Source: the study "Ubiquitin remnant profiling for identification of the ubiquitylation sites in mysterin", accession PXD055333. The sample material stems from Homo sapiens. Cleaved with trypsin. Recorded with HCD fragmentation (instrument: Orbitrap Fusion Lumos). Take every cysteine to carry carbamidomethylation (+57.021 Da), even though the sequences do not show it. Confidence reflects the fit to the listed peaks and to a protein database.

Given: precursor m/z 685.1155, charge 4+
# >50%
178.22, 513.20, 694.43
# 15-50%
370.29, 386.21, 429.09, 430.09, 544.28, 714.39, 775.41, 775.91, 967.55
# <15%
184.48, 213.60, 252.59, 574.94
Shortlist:
1. K[+114.0429]GPLIAPGPDGAPAK[+114.0429]GDGPVGLGTPGGR 0.35
Labelled peaks:
* 386.21 = y4
* 544.28 = y6
* 714.39 = y8
* 775.41 = y16++
* 694.43 = b6
* 775.91 = y16++ isotope